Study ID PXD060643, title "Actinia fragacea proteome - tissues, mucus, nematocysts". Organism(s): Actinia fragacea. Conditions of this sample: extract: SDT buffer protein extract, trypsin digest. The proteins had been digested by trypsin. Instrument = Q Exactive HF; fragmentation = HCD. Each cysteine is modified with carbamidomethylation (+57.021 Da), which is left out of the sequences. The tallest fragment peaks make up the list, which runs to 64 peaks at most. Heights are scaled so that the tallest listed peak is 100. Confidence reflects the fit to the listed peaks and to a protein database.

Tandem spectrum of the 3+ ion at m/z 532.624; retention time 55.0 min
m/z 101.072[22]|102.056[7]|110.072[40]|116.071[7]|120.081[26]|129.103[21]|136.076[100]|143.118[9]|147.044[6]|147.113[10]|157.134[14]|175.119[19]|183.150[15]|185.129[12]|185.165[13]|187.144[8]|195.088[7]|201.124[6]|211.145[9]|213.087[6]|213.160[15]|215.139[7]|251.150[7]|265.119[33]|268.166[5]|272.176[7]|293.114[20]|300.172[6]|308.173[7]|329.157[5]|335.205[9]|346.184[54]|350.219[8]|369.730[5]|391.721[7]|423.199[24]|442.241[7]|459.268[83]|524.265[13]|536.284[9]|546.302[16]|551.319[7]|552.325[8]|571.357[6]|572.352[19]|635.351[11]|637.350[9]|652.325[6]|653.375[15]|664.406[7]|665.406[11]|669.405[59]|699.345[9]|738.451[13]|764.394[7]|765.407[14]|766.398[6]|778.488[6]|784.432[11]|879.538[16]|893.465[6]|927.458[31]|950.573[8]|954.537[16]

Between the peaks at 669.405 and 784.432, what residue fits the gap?
The peaks are 115.027 apart, matching aspartate (D) with residue mass 115.027.

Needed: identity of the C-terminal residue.
Arginine (R)

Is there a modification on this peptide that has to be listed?
The answer is no.

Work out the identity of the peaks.
175.119: y1
346.184: y3
459.268: y4
572.352: y5
669.405: y6
335.205: y6^2+
784.432: y7
954.537: y9
546.302: y10^2+
293.114: b2
699.345: b6
927.458: b8
329.157: y3-NH3
442.241: y4-NH3
265.119: a2
183.150: PL-CO internal
185.165: VL-CO internal
195.088: HG internal
211.145: PL internal
213.087: DP internal
213.160: VL internal
251.150: LH internal
308.173: LHG internal
350.219: VLH internal
423.199: HGID internal
102.056: immonium E
110.072: immonium H
136.076: immonium Y

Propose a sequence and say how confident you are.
{"YEVLHGIDPLLGNR": "99%"}

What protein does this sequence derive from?
Uncharacterized protein LOC116286353 (LOC116286353, A0A6P8H8C9, Actinia tenebrosa), residues 379 to 392.

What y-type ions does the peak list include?
y1, y3, y4, y5, y6, y7, y9 and y10.

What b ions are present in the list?
b2, b6 and b8.